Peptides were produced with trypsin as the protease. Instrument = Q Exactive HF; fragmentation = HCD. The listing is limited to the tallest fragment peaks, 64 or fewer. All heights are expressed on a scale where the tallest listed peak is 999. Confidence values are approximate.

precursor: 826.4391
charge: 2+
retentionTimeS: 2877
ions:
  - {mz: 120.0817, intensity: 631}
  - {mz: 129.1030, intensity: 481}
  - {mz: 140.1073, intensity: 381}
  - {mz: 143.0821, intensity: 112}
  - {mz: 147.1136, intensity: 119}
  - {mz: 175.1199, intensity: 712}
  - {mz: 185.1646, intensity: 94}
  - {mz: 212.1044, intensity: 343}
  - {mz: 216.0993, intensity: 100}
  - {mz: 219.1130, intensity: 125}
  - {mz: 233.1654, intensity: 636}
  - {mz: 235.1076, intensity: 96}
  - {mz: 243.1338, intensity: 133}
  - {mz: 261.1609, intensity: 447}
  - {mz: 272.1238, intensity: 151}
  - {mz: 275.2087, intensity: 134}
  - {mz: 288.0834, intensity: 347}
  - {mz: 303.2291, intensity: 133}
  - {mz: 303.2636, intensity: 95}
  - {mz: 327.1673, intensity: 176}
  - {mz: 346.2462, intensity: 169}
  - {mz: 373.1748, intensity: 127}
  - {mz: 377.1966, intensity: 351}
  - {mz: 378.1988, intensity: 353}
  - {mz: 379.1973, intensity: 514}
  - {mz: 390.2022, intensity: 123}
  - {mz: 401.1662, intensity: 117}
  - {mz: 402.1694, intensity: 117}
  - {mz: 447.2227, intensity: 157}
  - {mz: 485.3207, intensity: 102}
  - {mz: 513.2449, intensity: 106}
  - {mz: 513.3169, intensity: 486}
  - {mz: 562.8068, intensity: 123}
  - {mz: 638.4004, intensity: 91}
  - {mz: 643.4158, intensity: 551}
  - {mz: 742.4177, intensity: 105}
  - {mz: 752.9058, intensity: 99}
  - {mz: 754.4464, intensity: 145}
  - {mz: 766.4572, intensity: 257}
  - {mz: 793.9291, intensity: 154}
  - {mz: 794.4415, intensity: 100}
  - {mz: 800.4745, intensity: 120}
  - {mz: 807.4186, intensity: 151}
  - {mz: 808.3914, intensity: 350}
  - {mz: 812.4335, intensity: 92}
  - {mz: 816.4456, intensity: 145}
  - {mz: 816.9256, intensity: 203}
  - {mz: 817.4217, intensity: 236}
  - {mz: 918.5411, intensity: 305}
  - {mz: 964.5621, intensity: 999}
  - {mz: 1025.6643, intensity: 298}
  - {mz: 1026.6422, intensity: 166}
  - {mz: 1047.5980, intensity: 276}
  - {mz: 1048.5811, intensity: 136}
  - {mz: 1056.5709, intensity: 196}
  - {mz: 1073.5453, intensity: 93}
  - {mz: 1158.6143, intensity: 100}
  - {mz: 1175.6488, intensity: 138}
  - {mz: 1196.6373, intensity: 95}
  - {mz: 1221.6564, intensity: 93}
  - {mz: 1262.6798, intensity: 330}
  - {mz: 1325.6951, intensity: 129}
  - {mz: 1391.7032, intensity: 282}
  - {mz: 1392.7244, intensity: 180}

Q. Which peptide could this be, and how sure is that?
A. FLESQEFQPSIAKK
Assignment confidence: high, 99%
Alternatives: none

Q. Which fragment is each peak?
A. imm(F) = 120.08, y1-H2O = 129.10, y1 = 147.11, a2 = 233.17, b2 = 261.16, y2 = 275.21, y3 = 346.25, b3 = 390.20, y6 = 643.42, y13++ = 752.91, y7-NH3 = 754.45, y8 = 918.54, y9 = 1047.60, y10-NH3 = 1158.61, y10 = 1175.65, y11 = 1262.68

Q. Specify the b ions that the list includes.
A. b2 and b3.